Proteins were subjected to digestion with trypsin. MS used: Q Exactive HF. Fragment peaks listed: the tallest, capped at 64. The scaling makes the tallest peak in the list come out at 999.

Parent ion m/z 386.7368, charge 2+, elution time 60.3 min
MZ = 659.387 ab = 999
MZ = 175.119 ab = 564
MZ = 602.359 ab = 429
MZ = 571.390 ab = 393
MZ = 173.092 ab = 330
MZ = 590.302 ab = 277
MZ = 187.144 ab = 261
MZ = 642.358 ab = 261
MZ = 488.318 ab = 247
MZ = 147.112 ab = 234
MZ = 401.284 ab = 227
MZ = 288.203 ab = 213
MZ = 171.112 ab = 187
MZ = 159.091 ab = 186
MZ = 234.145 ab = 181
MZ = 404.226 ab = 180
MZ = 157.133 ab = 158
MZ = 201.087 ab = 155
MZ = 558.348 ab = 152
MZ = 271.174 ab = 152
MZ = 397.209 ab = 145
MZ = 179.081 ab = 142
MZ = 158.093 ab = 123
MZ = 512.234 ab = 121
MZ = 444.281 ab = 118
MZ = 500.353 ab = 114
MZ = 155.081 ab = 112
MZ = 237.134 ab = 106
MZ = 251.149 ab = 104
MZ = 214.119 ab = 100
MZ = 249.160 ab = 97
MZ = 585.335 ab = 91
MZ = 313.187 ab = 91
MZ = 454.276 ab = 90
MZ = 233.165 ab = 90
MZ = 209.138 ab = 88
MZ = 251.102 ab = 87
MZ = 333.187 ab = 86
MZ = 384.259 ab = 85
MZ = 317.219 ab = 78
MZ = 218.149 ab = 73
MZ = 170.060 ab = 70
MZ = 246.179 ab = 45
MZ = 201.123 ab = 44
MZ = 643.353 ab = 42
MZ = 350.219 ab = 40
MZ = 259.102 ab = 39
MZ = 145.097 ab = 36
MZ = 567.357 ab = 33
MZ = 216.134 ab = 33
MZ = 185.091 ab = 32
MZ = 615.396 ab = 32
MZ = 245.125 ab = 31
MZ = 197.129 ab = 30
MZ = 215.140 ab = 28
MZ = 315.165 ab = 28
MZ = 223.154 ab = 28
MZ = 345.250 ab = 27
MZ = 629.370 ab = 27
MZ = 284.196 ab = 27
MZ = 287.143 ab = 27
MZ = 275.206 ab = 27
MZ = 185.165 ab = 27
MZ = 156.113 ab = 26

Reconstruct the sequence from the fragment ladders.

The neutral mass calculated from the precursor m/z 386.7368 and charge 2+ is 771.459 Da.

y ladder from the C-terminus, baseline water + proton = 19.018:
y1 175.119: +156.101 = R
y2 288.203: +113.084 = L/I
y3 401.284: +113.081 = L/I
y4 488.318: +87.034 = S
y5 602.359: +114.041 = N
y6 659.387: +57.028 = G
Remaining mass between the last y ion and MH+: 113.08 = L/I

LGNSLLR is the matched peptide, and its calculated mass is 771.460 Da. Note that the steps do not separate L from I.

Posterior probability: 0.99
Fragment ions: 175.119 is y1, 288.203 is y2, 401.284 is y3, 488.318 is y4, 602.359 is y5, 659.387 is y6, 171.112 is b2, 158.093 is y1-NH3, 271.174 is y2-NH3, 384.259 is y3-NH3, 585.335 is y5-NH3, 642.358 is y6-NH3, 201.123 is SL internal, 259.102 is GNS internal, 315.165 is NSL internal